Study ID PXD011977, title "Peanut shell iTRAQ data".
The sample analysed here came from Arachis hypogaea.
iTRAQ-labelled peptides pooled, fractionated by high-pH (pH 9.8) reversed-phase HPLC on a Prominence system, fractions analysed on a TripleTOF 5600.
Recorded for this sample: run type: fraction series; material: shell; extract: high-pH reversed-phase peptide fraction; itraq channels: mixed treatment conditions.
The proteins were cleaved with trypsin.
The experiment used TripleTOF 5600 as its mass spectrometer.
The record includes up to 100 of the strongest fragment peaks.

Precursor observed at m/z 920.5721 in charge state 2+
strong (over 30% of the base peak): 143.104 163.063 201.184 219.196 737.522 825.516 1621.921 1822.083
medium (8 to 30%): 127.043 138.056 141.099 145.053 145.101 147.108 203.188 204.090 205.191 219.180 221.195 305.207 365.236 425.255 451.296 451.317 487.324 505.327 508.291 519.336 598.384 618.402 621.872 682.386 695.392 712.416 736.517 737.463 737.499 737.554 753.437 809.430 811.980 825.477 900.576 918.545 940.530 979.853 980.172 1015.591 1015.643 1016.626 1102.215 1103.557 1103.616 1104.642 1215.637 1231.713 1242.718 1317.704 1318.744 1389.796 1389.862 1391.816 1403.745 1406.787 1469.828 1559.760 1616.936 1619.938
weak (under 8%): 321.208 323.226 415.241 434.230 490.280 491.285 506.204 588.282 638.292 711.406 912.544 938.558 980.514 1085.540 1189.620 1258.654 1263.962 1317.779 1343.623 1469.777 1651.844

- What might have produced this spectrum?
  (+304.21)-K(+304.21)YDLNFK(+304.21)
Confidence: 0.99

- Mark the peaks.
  {"y1 +K(+304.21)": 451.317, "y2 +F": 598.384, "y3 +N": 712.416, "y4 +L": 825.516, "y5 +D": 940.530, "y6 +Y": 1103.616, "b1 +(+304.21)-K(+304.21)": 737.522, "b2 +Y": 900.576, "b3 +D": 1015.591, "b5 +LN": 1242.718, "b5++": 621.872, "b6 +F": 1389.796, "b6++": 695.392}